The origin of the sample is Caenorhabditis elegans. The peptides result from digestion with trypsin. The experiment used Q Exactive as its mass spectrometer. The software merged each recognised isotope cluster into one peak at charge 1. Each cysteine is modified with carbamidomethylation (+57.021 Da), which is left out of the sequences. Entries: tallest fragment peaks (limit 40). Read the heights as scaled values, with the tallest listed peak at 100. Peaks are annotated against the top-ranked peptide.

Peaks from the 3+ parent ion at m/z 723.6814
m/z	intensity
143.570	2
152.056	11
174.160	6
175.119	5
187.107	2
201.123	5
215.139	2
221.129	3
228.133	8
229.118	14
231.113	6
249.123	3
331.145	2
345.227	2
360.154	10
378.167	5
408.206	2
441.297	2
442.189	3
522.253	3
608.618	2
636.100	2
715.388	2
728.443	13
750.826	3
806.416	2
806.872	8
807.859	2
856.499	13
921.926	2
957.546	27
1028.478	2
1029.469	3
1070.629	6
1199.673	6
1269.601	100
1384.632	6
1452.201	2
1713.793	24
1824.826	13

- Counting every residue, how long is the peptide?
  The peptide has 18 residues.

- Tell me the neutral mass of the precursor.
  2168.022 Da, found by subtracting 1.00728 from the m/z and multiplying the difference by 3.

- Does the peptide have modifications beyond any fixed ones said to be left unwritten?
  None to report.

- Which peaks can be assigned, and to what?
  1269.60 y10 | 1713.79 y14 | 229.12 b2 | 1824.83 y15-17 | 228.13 VQ internal | 806.87 y13^2+ | 1384.63 y11 | 175.12 y1 | 201.12 a2 | 522.25 y8^2+ | 408.21 y6^2+ | 215.14 TL internal | 1028.48 y17^2+

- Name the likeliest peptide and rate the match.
  IDVQTLDDPELDEPERER
Probability: 99%